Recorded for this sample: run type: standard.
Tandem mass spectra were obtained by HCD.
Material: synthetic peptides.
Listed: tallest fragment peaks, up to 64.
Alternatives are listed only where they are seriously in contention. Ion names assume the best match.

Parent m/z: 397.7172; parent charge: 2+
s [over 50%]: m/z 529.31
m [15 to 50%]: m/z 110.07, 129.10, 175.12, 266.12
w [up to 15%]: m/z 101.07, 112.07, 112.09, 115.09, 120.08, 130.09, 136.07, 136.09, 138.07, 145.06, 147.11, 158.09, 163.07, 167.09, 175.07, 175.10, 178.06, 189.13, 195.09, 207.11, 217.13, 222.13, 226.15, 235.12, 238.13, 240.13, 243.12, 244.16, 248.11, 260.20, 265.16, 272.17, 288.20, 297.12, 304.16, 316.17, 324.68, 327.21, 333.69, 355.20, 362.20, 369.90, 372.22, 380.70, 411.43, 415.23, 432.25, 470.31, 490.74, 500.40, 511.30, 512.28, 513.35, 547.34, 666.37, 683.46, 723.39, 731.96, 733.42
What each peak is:
175.12 y1
304.16 y2
432.25 y3
529.31 y4
265.16 y4++
666.37 y5
333.69 y5++
723.39 y6
362.20 y6++
266.12 b3
158.09 y1-NH3
415.23 y3-NH3
512.28 y4-NH3
324.68 y5-H2O++
248.11 b3-H2O
101.07 a2
238.13 a3
167.09 int. GH-CO
195.09 int. GH
226.15 int. PK
235.12 int. HP
355.20 int. PKE
110.07 immonium H
112.09 immonium R-NH3
Putative peptide: AGHPKER (prob. 0.99)
Modified residues: none
Chemical formula: C33H55N13O10
Theoretical neutral mass: 793.4195 Da
Mass error: +0.5 ppm
Backbone bonds with an ion: 6 of 6
Order not fixed by the main ion series: none